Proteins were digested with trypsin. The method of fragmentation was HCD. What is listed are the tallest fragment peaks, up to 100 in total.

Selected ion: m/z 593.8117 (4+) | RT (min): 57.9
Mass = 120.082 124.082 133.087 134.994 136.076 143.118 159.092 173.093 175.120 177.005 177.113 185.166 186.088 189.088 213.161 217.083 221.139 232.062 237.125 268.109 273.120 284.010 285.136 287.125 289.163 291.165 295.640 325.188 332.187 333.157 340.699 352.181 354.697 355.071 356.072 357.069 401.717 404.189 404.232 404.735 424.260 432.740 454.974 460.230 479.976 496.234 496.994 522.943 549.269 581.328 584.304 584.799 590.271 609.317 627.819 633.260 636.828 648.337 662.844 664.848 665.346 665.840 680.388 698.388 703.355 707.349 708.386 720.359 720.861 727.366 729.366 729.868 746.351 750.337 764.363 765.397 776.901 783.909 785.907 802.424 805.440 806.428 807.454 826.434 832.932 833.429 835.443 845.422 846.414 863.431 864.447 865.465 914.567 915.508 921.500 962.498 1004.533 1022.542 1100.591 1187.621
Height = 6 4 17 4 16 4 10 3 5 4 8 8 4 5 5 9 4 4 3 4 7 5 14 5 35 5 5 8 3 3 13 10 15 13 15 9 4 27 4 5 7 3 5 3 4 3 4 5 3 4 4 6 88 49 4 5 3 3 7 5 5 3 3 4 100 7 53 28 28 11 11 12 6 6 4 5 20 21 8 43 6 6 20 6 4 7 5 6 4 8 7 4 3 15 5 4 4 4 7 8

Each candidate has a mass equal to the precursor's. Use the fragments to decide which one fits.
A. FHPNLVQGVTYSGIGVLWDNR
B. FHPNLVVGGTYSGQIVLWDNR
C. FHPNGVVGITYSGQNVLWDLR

Result: B, FHPNLVVGGTYSGQIVLWDNR.

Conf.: almost certain
Labelled peaks: 175.120 -> y1 | 289.163 -> y2 | 404.189 -> y3 | 590.271 -> y4 | 295.640 -> y4^2 | 703.355 -> y5 | 352.181 -> y5^2 | 802.424 -> y6 | 401.717 -> y6^2 | 915.508 -> y7 | 1100.591 -> y9 | 1187.621 -> y10 | 832.932 -> y15^2 | 285.136 -> b2 | 496.234 -> b4 | 609.317 -> b5 | 708.386 -> b6 | 354.697 -> b6^2 | 807.454 -> b7 | 404.232 -> b7^2 | 432.740 -> b8^2 | 921.500 -> b9 | 1022.542 -> b10 | 636.828 -> b12^2 | 729.366 -> b14^2 | 785.907 -> b15^2 | 835.443 -> b16^2 | 287.125 -> y4-NH3^2 | 1004.533 -> b10-H2O | 584.304 -> b11-H2O^2 | 584.799 -> b11-NH3^2 | 627.819 -> b12-H2O^2 | 720.359 -> b14-H2O^2 | 776.901 -> b15-H2O^2 | 826.434 -> b16-H2O^2 | 680.388 -> a6 | 185.166 -> int. LV-CO | 186.088 -> int. GQ | 213.161 -> int. LV | 273.120 -> int. SGQ | 325.188 -> int. PNL | 424.260 -> int. PNLV | 120.082 -> imm(F) | 136.076 -> imm(Y) | 159.092 -> imm(W) | 720.861 -> b14-H2O^2 13C | 729.868 -> b14^2 13C | 833.429 -> y15^2 13C